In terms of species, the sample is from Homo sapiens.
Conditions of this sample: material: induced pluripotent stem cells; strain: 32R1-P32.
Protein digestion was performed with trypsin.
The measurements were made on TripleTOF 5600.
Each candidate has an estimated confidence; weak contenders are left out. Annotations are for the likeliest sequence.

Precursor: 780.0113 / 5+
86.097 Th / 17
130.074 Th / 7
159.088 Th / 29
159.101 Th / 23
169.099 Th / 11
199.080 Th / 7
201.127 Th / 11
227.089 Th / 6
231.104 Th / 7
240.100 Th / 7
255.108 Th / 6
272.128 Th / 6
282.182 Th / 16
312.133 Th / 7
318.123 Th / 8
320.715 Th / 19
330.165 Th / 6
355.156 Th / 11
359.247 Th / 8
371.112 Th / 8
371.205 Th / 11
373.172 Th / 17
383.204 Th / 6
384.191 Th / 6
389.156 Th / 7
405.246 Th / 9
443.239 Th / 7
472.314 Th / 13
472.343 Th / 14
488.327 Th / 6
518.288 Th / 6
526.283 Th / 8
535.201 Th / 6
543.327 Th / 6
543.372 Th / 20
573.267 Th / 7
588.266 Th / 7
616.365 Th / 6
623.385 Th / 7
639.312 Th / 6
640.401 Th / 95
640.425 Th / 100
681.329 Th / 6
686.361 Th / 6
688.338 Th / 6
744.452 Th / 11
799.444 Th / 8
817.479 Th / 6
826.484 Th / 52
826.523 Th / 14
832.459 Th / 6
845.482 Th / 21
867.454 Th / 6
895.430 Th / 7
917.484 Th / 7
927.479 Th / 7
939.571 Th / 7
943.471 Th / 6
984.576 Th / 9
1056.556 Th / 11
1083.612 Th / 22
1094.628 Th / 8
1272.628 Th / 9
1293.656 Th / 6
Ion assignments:
359.247	y3
543.372	y5
640.425	y6
320.715	y6^2+
826.484	y7
939.571	y8
1083.612	y10
272.128	b3
373.172	b4
1293.656	b24^2+
623.385	y6-17
405.246	y7-17^2+
355.156	b4-18
282.182	internal PAL
86.097	imm(L/I)
Matches: {"GDVTDTEQLAQEMLIISHHPSLVAVQSGLWPALLAR": "tentative"}
Precursor neutral mass: 3895.020 Da